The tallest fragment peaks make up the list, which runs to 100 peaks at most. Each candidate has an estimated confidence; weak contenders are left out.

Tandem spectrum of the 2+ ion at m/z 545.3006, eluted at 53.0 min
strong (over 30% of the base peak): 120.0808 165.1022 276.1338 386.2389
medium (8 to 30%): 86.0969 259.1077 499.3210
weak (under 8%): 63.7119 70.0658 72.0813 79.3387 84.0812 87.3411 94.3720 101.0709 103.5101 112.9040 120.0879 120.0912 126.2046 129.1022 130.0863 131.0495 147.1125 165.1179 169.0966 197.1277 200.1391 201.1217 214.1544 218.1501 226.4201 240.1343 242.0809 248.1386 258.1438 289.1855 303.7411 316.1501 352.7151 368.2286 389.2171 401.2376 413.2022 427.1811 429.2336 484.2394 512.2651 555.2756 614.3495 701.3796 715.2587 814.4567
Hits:
- FQLSDIPAAK (confidence 0.99)
Modifications: none
Monoisotopic mass: 1088.5866 Da
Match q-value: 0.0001
Protein match: Chaperone protein DnaK (dnaK, A0ABN9YJH5)
Residues: 428-437
Species: Fructobacillus tropaeoli
Annotated peaks: 70.0658 Imm-P, 84.0812 Imm-K-NH3, 86.0969 Imm-L/I, 101.0709 Imm-Q, 120.0808 Imm-F, 129.1022 y1-H2O, 130.0863 y1-NH3, 147.1125 y1, 169.0966 internal PA, 200.1391 y2-H2O, 201.1217 y2-NH3, 218.1501 y2, 240.1343 internal PAA, 248.1386 a2, 259.1077 b2-NH3, 276.1338 b2, 289.1855 y3, 316.1501 internal LSD, 368.2286 y4-H2O, 386.2389 y4, 389.2171 b3, 413.2022 internal SDIP, 429.2336 internal LSDI, 499.3210 y5, 614.3495 y6, 701.3796 y7, 814.4567 y8

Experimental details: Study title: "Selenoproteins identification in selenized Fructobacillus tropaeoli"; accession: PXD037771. The biological material was derived from Fructobacillus tropaeoli. Recorded for this sample: strain: CRL 2034; material: cell-free extract; medium: MRSf; time: 24 h growth; extract: size-exclusion chromatography selenium peak fraction, trypsin digest. Digested with trypsin. Instrument: Q Exactive HF, HCD.